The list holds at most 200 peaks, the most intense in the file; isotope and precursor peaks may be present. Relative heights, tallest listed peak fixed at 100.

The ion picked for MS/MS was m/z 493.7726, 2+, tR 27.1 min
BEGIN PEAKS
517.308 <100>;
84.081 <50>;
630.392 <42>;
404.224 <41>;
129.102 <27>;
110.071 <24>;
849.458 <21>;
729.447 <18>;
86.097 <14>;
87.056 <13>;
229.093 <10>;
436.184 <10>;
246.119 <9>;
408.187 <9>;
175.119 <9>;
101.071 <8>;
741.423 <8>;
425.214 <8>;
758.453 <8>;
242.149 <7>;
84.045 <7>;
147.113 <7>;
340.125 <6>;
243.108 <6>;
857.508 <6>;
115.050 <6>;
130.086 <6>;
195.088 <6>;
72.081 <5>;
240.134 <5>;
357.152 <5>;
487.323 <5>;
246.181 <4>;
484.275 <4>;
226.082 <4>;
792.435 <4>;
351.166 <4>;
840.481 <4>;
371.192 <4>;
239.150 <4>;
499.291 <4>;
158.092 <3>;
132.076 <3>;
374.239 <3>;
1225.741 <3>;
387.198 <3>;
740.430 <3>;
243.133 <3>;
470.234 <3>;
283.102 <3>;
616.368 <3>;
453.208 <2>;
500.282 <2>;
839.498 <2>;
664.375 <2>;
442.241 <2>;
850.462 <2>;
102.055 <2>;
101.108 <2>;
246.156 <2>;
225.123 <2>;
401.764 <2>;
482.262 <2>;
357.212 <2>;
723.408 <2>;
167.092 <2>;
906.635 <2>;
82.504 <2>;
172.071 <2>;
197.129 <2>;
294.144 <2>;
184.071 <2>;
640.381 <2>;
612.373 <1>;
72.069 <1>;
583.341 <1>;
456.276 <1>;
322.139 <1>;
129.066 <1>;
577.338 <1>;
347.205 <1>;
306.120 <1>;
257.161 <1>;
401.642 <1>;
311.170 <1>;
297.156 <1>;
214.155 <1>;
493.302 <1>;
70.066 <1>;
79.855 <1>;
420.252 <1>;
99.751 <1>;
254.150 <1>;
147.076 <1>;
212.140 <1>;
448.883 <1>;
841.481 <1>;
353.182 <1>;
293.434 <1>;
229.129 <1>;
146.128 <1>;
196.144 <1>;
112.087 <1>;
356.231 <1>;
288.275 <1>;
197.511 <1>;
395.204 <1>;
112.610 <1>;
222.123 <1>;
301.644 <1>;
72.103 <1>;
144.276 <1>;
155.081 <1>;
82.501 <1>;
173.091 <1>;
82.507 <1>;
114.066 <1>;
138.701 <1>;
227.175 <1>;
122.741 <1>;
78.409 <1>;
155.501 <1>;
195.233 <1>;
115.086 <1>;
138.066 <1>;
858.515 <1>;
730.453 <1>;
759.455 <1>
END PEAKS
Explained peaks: 517.308 y5 | 630.392 y6 | 404.224 y4 | 86.097 immonium L/I | 87.056 a2 | 229.093 b3 | 175.119 y1 | 101.071 immonium Q | 741.423 y7-NH3 | 758.453 y7 | 242.149 int(QI) | 84.045 immonium Q-NH3 | 340.125 b4-NH3 | 243.108 int(NQ) | 115.050 b2 | 357.152 b4 | 158.092 y1-NH3 | 387.198 y4-NH3 | 470.234 b5 | 453.208 b5-NH3 | 500.282 y5-NH3 | 442.241 a5 | 246.156 y2 | 172.071 int(GN) | 347.205 y3 | 214.155 int(QI-CO) | 229.129 y2-NH3 | 112.087 immonium R-NH3 | 155.081 int(TA-H2O) | 173.091 int(TA) | 227.175 int(II) | 759.455 y7 13C
Putative IDs: {"GGNQIIGTAR": "99%"}
Molecular formula: C40H71N15O14
Monoisotopic mass: 985.5305 Da
Precursor error: +0.2 ppm
Matched intensity: 47%
Backbone bonds with an ion: 8 of 9
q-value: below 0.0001
Source protein: Tr-type G domain-containing protein (A0A5K4F8X9)
Residues: 709-718
Species: Schistosoma mansoni
Measured neutral mass: 985.531 Da
Likely co-fragmented peptide: KQLEIQVK, charge 2, m/z 493.30; its peaks: 147.113 y1 | 246.181 y2 | 257.161 b2 | 374.239 y3 | 487.323 y4 | 612.373 b5 | 616.368 y5 | 729.447 y6 | 740.430 b6 | 839.498 b7 | 857.508 y7

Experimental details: Derived from Schistosoma mansoni. Conditions of this sample: material: esophageal fragment of adult worm; time: adult, 45 days after mouse infection. Peptides were generated by digestion with trypsin. Data acquired on Q Exactive HF.